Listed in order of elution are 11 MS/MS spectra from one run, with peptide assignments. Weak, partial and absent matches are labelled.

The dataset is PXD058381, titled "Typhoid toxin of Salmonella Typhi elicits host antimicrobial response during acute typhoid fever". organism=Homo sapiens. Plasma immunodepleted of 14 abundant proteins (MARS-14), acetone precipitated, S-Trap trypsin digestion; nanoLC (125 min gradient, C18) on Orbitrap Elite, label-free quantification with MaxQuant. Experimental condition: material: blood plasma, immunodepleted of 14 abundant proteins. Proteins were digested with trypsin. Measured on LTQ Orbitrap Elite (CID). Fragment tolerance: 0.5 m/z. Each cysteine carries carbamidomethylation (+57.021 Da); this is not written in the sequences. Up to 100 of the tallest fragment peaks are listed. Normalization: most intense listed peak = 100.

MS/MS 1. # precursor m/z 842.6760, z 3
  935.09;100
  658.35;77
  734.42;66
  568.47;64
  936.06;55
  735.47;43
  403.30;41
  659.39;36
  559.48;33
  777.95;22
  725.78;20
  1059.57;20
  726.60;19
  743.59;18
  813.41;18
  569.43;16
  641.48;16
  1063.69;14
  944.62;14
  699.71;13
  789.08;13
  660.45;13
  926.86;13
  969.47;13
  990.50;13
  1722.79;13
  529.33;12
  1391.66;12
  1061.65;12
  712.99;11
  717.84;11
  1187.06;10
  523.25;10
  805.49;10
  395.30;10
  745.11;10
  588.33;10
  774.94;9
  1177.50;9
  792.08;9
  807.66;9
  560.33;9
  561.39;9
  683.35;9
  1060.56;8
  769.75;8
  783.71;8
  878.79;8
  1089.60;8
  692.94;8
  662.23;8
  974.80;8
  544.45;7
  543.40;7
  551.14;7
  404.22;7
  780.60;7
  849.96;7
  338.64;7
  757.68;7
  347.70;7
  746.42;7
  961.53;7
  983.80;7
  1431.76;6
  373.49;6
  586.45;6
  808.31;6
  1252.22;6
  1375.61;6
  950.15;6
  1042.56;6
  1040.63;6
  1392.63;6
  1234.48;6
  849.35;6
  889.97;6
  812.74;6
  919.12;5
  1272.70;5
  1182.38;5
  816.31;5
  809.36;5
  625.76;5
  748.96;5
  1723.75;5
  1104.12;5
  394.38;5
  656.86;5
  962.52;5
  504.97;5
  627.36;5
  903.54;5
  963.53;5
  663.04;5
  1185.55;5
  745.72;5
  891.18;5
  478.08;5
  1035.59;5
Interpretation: RLLCN(deam)GDNDCGDQSDEANCRR
Confidence: good, 95%
Alternative assignments: none
Share of listed intensity explained: 44%
Order not shown by the fragments: L2-C4, G6-N8, C10-G11, Q13-D15, E16-A17, N18-R21
Explained peaks:
935.09  y16++
658.35  b5+
734.42  y12++
568.47  y9++
403.30  y6++
659.39  b5+ isotope
1059.57  b9+
813.41  b7-NH3+
641.48  b5-NH3+
1063.69  y18-H2O++
944.62  b8+
990.50  y8-NH3+
1391.66  b12+
805.49  y6+
588.33  y4-NH3+
792.08  y13++
1060.56  b9+ isotope
543.40  b4+
961.53  b17++
1042.56  b9-NH3+
1392.63  b12+ isotope
625.76  y10++
903.54  y7-NH3+
1185.55  y20++

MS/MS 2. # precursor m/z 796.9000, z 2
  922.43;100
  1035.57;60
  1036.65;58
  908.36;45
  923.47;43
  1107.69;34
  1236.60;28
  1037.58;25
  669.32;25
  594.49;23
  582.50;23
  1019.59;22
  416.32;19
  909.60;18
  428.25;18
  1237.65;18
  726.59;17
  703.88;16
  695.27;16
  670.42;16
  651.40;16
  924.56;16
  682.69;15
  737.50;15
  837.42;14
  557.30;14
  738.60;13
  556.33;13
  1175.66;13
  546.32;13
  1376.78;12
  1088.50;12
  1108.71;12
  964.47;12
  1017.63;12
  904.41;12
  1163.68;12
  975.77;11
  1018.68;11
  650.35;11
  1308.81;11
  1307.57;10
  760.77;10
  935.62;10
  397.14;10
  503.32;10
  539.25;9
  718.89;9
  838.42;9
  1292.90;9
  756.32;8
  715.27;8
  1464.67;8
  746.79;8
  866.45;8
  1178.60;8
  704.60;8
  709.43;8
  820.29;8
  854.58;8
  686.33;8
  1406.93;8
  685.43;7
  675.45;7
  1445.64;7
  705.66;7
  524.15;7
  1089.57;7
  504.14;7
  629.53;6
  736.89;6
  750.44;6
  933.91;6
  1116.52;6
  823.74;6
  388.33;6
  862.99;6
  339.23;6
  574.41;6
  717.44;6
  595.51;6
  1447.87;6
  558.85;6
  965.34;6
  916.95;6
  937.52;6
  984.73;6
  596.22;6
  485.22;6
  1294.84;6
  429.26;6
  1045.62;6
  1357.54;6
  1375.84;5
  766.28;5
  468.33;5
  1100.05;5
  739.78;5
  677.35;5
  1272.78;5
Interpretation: (fo)-EKAEAQAQYSAAVAK
Confidence: fair, 75%
Alternative assignments: EK(fo)AEAQAQYSAAVAK (speculative, 15%)
Same sequence; the site is what is uncertain.
Explained peaks (top candidate):
908.36  y9+
1107.69  y11+
1236.60  y12+
1019.59  y10-NH3+ or a9+
1237.65  y12+ isotope
837.42  y8+
557.30  b5+
546.32  y6+
1108.71  y11+ isotope
1307.57  y13+
539.25  b5-H2O+
838.42  y8+ isotope
756.32  b7+
866.45  b8-H2O+
685.43  b6+
1116.52  b10-H2O+
388.33  y4+
339.23  b3-H2O+
1357.54  b13-H2O+
468.33  b4-H2O+

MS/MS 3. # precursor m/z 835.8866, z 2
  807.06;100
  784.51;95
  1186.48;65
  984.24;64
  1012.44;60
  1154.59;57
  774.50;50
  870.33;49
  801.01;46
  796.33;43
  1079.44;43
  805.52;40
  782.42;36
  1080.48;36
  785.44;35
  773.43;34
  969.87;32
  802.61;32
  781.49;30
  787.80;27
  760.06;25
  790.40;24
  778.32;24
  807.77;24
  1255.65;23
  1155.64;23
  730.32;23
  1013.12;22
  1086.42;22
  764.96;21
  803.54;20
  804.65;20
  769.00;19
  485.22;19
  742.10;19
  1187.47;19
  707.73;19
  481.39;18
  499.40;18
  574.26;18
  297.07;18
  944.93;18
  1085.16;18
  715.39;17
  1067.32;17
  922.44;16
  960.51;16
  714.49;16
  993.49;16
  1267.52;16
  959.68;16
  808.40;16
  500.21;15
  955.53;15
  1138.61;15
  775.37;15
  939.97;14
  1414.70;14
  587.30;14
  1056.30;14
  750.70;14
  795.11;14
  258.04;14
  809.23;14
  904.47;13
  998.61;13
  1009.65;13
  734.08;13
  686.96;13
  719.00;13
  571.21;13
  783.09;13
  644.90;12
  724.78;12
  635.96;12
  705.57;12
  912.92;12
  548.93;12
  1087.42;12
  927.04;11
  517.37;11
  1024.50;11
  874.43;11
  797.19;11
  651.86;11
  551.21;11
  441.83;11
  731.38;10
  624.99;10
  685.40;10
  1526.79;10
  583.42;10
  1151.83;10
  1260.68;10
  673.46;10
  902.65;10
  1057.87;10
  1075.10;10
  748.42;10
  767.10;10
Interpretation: no reliable match

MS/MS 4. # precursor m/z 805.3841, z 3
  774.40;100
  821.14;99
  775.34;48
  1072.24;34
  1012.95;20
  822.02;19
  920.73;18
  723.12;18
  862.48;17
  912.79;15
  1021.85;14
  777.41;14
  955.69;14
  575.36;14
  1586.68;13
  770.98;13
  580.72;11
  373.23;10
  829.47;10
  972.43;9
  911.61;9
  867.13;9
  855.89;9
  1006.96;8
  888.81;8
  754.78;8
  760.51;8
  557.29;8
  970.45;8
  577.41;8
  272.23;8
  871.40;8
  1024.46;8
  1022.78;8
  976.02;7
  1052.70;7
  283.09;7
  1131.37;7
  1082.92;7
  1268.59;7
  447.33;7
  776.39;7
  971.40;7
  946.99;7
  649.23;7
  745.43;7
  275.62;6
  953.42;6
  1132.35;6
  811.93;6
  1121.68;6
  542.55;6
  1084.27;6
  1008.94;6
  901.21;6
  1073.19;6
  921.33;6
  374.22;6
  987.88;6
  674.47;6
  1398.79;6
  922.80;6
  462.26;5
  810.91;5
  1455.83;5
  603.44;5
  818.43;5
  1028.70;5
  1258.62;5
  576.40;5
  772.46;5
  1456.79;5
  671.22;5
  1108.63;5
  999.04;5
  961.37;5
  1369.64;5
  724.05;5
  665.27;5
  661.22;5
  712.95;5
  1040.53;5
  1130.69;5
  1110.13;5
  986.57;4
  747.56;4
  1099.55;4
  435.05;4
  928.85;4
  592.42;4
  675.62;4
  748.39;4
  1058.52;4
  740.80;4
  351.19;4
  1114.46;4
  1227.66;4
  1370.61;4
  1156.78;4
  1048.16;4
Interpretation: RQECSIPVCGQD(-h2o)QVTVAMTPR
Confidence: good, 85%
Alternative assignments: none
Share of listed intensity explained: 42%
Order not shown by the fragments: R1-S5, D12-Q13, V14-T15, A17-M18, P20-R21
Explained peaks:
774.40  b6+
821.14  y15++
1072.24  b19++
1012.95  b18-NH3++ or b18-H2O++
920.73  b16++
723.12  y13++
1021.85  b18++
575.36  y5+
770.98  b13++
373.23  y3+
911.61  b16-H2O++
557.29  b4-NH3+ or y5-H2O+
970.45  b8+
272.23  y2+
871.40  b7+
674.47  y6+
576.40  y5+ isotope
772.46  y14++
661.22  b5+
1130.69  b9+
1099.55  y10+
1227.66  y11+

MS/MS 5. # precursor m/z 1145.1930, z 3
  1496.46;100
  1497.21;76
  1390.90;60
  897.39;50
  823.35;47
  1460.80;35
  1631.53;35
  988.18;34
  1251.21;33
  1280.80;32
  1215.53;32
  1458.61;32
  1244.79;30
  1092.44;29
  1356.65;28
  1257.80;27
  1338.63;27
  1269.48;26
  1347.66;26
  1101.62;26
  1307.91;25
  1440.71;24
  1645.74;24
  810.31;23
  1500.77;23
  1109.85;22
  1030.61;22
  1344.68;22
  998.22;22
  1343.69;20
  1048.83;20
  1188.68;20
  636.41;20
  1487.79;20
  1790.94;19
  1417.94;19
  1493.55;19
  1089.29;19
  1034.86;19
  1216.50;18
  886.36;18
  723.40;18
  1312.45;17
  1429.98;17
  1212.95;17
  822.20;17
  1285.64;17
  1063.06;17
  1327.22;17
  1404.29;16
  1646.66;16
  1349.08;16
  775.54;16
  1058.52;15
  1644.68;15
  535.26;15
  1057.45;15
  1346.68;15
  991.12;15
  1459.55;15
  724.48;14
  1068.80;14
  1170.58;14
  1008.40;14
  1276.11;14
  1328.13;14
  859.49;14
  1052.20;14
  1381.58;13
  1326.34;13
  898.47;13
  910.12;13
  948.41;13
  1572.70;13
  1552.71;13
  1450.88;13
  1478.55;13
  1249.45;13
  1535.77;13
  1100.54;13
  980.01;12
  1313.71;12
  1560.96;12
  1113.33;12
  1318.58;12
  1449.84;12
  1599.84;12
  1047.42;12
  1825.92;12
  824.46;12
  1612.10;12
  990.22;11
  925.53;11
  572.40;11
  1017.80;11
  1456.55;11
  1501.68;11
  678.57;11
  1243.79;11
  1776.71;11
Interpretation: SLLQPNKFGGTICSGDIWDQASCSSSTTCVR picked at isotope +1
Confidence: fair, 80%
Alternative assignments: none
Explained peaks:
1496.46  y27++
1390.90  y25++
897.39  y8+
988.18  b18++
1215.53  y11+
1458.61  y13+
810.31  y7+
1343.69  y12+
1188.68  b22++
636.41  y5+
1089.29  y19++
1216.50  y11+ isotope
723.40  y6+
1644.68  y14+
535.26  y4+
1057.45  y9+
1459.55  y13+ isotope
898.47  y8+ isotope
1449.84  b27++
572.40  b11++

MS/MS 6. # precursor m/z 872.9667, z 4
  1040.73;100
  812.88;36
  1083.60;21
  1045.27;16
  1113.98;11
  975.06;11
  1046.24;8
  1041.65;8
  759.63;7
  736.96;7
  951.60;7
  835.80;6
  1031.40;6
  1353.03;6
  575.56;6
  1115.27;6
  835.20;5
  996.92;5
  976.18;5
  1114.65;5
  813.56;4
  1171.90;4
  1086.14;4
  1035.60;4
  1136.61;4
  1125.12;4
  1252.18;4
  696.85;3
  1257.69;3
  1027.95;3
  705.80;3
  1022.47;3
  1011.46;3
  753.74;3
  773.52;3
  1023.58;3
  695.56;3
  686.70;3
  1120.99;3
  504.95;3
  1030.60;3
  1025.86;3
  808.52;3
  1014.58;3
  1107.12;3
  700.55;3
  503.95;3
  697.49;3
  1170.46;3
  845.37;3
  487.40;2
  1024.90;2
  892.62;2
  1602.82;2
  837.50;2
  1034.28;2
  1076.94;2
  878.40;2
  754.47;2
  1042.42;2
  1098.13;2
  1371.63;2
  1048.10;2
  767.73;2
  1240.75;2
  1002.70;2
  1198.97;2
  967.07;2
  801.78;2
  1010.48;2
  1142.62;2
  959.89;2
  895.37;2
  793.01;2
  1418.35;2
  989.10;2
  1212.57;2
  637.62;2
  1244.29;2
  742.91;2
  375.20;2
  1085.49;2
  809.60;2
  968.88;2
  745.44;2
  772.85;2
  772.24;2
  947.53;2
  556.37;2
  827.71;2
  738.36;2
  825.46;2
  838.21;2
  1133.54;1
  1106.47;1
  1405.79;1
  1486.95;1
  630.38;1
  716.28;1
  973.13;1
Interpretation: LKKPVAFSDYIHPVCLPDRETAASLLQ(deam)AGYK
Confidence: tentative, 55%
Alternative assignments: LKKPVAFSDYIHPVCLPDRETAASLLQAGYK picked at isotope +1 (speculative, 15%)
The 1 Da shift has two readings: isotope or deamidation.
Explained peaks (top candidate):
1040.73  y28+++
1083.60  y29+++
1045.27  y19++
1113.98  y20++
996.92  y18++
1252.18  y22++
1022.47  y10+

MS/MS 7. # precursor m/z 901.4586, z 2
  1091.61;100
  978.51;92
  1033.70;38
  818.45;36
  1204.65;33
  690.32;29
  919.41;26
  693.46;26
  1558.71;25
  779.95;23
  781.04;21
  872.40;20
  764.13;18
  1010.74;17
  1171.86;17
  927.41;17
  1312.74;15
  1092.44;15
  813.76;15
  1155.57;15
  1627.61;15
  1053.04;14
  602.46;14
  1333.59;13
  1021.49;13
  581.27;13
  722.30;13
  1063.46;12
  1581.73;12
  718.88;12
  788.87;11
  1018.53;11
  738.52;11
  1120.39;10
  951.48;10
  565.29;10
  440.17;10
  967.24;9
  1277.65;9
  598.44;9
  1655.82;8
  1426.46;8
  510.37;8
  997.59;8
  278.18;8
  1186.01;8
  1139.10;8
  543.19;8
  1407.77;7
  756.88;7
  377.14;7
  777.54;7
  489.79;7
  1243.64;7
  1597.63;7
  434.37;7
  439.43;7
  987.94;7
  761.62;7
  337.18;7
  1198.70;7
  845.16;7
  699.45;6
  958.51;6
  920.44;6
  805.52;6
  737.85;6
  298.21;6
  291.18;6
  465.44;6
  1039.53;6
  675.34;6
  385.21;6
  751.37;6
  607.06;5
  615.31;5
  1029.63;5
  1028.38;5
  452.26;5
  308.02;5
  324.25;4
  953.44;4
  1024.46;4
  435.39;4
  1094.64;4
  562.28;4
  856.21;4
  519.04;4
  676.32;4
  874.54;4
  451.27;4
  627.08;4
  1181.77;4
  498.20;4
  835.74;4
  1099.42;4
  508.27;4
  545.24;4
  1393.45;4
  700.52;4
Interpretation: (fo)-KSPQELLCGASLISDR
Confidence: good, 85%
Alternative assignments: none
Share of listed intensity explained: 41%
Order not shown by the fragments: K1-S2, P3-Q4, S11-L12, S14-R16
Explained peaks:
1091.61  y10+
978.51  y9+
818.45  y8+
1204.65  y11+
690.32  y6+
693.46  b6-H2O+
1558.71  y14+
779.95  y14++
1312.74  b12+
1092.44  y10+ isotope
1333.59  y12+
581.27  b5-NH3+
598.44  b5+
1407.77  b13-H2O+
377.14  y3+
489.79  y9++
761.62  y7+
452.26  b4-NH3+
324.25  b3-NH3+
1024.46  b9-NH3+
1094.64  b10-H2O+
451.27  b4-H2O+

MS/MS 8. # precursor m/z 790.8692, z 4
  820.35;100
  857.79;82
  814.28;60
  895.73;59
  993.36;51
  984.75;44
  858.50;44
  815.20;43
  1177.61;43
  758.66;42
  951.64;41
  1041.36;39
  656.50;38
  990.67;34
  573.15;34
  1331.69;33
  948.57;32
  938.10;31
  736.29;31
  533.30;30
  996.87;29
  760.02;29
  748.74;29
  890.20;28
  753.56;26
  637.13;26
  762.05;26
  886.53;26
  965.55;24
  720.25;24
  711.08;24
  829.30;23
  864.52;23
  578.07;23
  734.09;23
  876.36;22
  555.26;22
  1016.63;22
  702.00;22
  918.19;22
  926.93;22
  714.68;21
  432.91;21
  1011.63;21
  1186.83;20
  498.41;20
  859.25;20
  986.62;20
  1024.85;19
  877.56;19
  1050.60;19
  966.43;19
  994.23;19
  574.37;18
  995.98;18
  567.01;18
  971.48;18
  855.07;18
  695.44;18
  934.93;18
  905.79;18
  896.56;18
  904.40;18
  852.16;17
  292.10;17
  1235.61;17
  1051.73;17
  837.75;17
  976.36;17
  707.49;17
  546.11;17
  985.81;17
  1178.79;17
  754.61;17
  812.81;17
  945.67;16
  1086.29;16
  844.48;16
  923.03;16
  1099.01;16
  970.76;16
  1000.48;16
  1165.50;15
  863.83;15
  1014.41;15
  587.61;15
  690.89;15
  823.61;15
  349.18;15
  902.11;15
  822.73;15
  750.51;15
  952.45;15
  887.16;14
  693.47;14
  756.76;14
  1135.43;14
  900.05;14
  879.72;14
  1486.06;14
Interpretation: QGYQLIEGN(deam)QVLHSFTAVCQDDGTWHR
Confidence: tentative, 40%
Alternative assignments: QGYQ(deam)LIEGNQVLHSFTAVCQDDGTWHR (speculative, 20%); QGYQLIEGNQ(deam)VLHSFTAVCQDDGTWHR (speculative, 15%); Q(deam)GYQLIEGNQVLHSFTAVCQDDGTWHR (speculative, 10%)
Same sequence; the site is what is uncertain.
Explained peaks (top candidate):
820.35  y21+++
857.79  y22+++
895.73  y23+++
858.50  b15++
656.50  y5+
938.10  y24+++
886.53  y7+
965.55  y16++
498.41  y3+
1014.41  y8+
349.18  b3+
900.05  b16-H2O++ or y15-H2O++

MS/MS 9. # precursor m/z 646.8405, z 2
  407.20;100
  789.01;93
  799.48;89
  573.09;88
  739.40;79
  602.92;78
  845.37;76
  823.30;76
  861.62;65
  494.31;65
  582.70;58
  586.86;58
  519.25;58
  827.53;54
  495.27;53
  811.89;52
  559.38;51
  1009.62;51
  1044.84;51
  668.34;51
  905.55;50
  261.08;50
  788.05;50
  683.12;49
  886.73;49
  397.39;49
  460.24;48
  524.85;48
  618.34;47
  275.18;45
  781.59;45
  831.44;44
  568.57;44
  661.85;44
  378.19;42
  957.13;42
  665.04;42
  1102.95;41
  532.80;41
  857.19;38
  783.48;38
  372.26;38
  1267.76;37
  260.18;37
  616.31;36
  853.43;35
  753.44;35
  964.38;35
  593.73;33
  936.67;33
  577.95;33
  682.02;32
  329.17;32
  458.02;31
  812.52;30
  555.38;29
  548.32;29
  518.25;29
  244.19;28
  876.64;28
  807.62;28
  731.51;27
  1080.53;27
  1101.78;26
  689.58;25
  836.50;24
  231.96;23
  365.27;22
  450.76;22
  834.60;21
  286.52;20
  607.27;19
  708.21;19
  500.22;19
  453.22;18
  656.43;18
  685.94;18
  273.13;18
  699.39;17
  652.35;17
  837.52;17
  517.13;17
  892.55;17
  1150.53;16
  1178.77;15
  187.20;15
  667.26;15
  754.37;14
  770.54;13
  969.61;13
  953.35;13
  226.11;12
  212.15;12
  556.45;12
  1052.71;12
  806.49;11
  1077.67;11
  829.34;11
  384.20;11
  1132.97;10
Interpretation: (fo)-TNLESILSYPK
Confidence: fair, 70%
Alternative assignments: TNLES(fo)ILSYPK (speculative, 20%)
Same sequence; the site is what is uncertain.
Explained peaks (top candidate):
407.20  y3+
799.48  b7+
494.31  y4+
936.67  y8+
329.17  a3+
555.38  b5-H2O+
244.19  y2+ or b2+
807.62  y7+
607.27  y5+
226.11  b2-H2O+ or y2-H2O+
556.45  b5-H2O+ isotope

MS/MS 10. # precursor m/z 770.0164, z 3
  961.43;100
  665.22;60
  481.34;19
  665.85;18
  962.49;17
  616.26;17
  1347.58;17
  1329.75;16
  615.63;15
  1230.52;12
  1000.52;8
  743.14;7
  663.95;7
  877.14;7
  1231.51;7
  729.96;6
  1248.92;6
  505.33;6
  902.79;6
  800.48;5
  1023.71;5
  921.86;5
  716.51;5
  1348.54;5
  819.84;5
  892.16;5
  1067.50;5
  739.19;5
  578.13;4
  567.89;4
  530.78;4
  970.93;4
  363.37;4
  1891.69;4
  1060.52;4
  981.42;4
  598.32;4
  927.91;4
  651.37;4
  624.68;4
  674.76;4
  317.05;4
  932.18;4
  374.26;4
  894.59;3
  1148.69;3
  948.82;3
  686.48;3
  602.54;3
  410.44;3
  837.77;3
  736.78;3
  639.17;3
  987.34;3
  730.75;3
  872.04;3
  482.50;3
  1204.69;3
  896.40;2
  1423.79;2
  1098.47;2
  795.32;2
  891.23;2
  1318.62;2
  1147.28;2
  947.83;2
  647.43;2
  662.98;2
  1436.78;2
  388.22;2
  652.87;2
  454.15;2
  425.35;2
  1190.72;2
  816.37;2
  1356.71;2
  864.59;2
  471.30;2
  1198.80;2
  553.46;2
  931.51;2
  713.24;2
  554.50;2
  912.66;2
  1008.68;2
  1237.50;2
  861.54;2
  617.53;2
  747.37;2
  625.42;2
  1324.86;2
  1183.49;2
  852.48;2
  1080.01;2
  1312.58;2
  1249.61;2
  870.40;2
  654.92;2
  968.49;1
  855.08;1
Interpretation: (fo)-DSFHLDEQFTVPVEMMQAR
Confidence: fair, 70%
Alternative assignments: DS(fo)FHLDEQFTVPVEMMQAR (speculative, 10%)
Same sequence; the site is what is uncertain.
Explained peaks (top candidate):
961.43  y8+
665.22  b11-H2O++
481.34  y8++
962.49  y8+ isotope
1347.58  b11+
1329.75  b11-H2O+
615.63  b10-H2O++
1230.52  b10-H2O+
1000.52  b8+
1231.51  b10-H2O+ isotope
505.33  y4+
1348.54  b11+ isotope
1067.50  b18++
530.78  y9++
1060.52  y9+
374.26  y3+
1436.78  y12+
864.59  y7+

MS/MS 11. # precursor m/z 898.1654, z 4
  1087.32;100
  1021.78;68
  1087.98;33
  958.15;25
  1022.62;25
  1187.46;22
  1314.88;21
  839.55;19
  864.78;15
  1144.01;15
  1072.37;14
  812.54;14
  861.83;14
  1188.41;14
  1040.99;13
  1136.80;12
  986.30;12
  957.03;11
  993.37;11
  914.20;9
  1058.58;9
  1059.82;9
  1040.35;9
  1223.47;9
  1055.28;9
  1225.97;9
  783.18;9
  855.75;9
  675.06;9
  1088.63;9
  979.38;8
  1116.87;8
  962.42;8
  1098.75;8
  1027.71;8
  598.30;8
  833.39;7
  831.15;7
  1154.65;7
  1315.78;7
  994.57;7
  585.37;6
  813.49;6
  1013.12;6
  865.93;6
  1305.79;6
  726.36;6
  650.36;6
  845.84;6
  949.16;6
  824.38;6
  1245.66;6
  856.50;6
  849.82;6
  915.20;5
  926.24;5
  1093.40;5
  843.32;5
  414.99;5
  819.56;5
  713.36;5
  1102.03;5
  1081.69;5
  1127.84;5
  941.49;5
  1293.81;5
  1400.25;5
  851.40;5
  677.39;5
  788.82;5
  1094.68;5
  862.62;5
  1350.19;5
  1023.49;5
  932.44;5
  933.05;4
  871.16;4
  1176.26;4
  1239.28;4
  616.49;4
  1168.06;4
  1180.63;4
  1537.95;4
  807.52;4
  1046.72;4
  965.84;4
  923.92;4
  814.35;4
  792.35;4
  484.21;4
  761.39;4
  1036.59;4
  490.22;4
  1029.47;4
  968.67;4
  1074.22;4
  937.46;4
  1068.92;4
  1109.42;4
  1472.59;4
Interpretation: CSGTEASVVAPPPVVLLPDVETPSEEDCMFGN(deam)GK
Confidence: fair, 65%
Alternative assignments: none
Explained peaks:
1187.46  y10+
1314.88  y24++
839.55  b17++
1188.41  y10+ isotope
986.30  b20-H2O++
957.03  y17++
1058.58  y9+
783.18  b16++
962.42  b10+
1472.59  y13+